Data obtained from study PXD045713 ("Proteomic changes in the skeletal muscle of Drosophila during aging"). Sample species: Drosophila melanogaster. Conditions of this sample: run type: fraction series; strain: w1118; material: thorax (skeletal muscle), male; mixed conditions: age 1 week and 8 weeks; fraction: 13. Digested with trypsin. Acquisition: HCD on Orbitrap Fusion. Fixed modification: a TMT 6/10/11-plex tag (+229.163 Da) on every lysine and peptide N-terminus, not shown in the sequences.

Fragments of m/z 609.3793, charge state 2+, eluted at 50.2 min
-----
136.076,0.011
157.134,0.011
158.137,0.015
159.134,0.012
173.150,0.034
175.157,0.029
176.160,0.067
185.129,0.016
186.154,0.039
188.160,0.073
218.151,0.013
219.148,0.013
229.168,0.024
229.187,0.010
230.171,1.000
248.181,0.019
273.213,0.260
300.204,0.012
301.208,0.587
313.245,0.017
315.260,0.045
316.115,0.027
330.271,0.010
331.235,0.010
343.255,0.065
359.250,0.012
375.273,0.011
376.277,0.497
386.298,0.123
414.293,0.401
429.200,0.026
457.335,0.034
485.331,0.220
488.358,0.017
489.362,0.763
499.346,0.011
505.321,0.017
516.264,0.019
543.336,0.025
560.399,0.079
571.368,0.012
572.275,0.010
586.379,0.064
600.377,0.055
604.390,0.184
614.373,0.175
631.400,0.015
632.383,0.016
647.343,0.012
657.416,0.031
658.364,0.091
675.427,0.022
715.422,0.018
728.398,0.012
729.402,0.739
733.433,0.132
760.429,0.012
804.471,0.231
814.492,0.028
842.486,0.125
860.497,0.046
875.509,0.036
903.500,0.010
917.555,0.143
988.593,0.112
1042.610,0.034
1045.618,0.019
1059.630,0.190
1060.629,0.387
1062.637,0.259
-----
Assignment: ALAEDIK
Est. probability: 80%
Other possibilities: ALAEDLK (confidence 15%)
These differ only by I and L, which have the same mass.
Precursor neutral mass: 1216.744 Da
Interpreted peaks (first sequence): 157.134 (internal LA-CO) | 185.129 (internal LA) | 230.171 (whole tag) | 273.213 (a1+) | 301.208 (b1+) | 316.115 (internal AED) | 359.250 (y1-NH3+) | 376.277 (y1+) | 386.298 (a2+) | 414.293 (b2+) | 429.200 (internal LAED) | 457.335 (a3+) | 485.331 (b3+) | 489.362 (y2+) | 586.379 (y3-H2O+) | 600.377 (prec-H2O++) | 604.390 (y3+) | 614.373 (b4+) | 715.422 (y4-H2O+) | 729.402 (b5+) | 733.433 (y4+) | 804.471 (y5+) | 814.492 (a6+) | 842.486 (b6+) | 917.555 (y6+)